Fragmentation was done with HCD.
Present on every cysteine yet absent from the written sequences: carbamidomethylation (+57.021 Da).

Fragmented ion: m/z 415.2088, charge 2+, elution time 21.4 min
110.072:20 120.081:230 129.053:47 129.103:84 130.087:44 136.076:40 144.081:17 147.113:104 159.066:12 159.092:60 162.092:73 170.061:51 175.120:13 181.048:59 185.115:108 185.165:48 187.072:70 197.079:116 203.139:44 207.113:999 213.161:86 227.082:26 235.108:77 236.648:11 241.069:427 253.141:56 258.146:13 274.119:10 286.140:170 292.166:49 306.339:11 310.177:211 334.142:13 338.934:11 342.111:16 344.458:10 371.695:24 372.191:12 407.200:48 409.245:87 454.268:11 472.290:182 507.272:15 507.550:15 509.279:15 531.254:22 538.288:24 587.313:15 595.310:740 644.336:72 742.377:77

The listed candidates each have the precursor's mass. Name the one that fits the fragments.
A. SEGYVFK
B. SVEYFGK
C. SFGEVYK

C
Matched b and y ions: 3 for A, 3 for B and 8 for C.

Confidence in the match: 99%
Fragment annotation:
207.113: a2
595.310: y5
120.081: Imm-F
310.177: y2
286.140: int(GEV)
147.113: y1
409.245: y3
129.103: y1-H2O
235.108: b2
742.377: y6
187.072: int(GE)
292.166: y2-H2O
130.087: y1-NH3
136.076: Imm-Y
538.288: y4
371.695: y6++
334.142: int(FGE)
274.119: b3-H2O